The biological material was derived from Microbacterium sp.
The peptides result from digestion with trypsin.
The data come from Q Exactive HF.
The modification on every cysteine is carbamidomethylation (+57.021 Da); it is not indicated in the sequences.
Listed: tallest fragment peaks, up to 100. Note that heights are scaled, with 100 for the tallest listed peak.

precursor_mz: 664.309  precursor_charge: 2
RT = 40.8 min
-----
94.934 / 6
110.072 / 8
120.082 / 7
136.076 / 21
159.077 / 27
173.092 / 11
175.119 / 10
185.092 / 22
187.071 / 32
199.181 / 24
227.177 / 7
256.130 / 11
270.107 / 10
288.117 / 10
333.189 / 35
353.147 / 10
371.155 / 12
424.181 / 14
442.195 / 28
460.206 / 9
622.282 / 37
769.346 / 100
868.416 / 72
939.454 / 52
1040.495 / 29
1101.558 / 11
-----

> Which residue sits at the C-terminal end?
Residue: arginine (R).

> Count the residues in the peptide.
The peptide is 13 residues long.

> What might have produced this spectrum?
DATTAVFSSDTGR [high, 99%]

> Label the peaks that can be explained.
mz,ion
769.346,y7
868.416,y8
939.454,y9
622.282,y6
333.189,y3
187.071,b2
1040.495,y10
442.195,b5-H2O
159.077,a2
371.155,b4-H2O
173.092,internal AT
175.119,y1
270.107,b3-H2O
288.117,b3
460.206,b5
120.082,immonium F

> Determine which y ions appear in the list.
y1, y3, y6, y7, y8, y9 and y10.

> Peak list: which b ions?
b2, b3 and b5.

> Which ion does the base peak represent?
At m/z 769.346 the ion is y7, which denotes the last 7 residues (FSSDTGR), charge 1+.